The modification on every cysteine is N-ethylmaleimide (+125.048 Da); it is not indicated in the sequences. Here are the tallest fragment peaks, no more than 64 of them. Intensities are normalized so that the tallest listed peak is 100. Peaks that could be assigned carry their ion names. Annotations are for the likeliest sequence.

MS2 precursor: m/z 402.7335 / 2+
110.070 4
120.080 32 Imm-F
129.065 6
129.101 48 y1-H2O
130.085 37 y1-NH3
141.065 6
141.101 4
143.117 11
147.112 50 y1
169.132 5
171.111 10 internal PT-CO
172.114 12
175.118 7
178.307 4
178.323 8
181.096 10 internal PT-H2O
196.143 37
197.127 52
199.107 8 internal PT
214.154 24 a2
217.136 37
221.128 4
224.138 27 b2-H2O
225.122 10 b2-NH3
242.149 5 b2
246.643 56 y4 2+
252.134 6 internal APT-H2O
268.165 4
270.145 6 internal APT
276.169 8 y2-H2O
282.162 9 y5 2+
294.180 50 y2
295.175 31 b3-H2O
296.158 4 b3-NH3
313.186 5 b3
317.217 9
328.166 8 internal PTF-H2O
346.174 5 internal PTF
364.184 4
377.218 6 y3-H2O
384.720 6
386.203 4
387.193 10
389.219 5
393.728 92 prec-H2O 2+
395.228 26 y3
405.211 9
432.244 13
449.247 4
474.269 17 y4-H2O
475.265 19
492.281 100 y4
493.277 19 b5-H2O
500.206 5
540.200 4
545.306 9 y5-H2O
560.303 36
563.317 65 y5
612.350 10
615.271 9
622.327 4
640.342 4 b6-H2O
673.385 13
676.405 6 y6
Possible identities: {"QLAPTFK": "99%"}
Modifications: none | Elemental formula: C38H61N9O10 | Precursor mass error: -2.1 ppm | Share of listed intensity explained: 68% | Backbone bonds with an ion: 6 of 6 | Neutral mass: 803.452 Da | Cleavage: one end was not made by the enzyme | Residues whose order the peaks leave open: none

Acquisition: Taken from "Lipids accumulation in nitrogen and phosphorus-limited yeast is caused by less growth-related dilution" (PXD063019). The study's record names Yarrowia lipolytica and Rhodotorula toruloides. Recorded for this sample: strain: IFO0880; material: cells; method: label-free data-dependent acquisition, Orbitrap Fusion Lumos. Digestion: trypsin. Precursors were fragmented using HCD.